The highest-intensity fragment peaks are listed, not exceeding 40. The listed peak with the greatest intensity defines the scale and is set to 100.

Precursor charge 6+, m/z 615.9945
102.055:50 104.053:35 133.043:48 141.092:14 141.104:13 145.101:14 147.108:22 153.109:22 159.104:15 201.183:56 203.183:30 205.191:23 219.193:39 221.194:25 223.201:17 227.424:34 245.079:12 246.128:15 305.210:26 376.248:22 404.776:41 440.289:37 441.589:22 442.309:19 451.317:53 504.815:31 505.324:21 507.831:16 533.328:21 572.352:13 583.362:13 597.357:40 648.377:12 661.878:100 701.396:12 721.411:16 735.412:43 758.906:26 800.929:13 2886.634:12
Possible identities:
1. (itraq8)-AK(itraq8)AEGQEFMTTC(cam)LVDEEEMK(itraq8)K(itraq8) [almost certain, 99%]
Mods: an iTRAQ 8-plex tag on the N-terminus, an iTRAQ 8-plex tag on K2, carbamidomethylation on C12, an iTRAQ 8-plex tag on K20 and an iTRAQ 8-plex tag on K21
Molecular formula: C131[13C]28H264N38[15N]4O50S3
Explained intensity: 59%
Cleavages seen: 15 of 20
Protein: Inter-alpha-trypsin inhibitor heavy chain H1 (A0A8C2SJM5)
Location: 528-548
Species: Capra hircus
Peak assignments:
102.055  imm. E
104.053  imm. M
133.043  imm. C(cam)
305.210  tag ion
376.248  b1+
404.776  b2++
440.289  b3++
442.309  y2++
451.317  y1+
504.815  b4++
507.831  y3++
533.328  b5++
572.352  y4++
597.357  b6++
661.878  b7++
701.396  y6++
735.412  b8++
758.906  y7++
800.929  b9++

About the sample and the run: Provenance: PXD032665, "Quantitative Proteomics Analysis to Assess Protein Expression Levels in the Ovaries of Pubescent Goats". Sample source (organism): Capra hircus. Sample conditions: strain: Anhui white goat; material: ovary; itraq mix: prepubertal and pubertal ovaries. The enzyme used for digestion was trypsin. Source instrument: Q Exactive HF.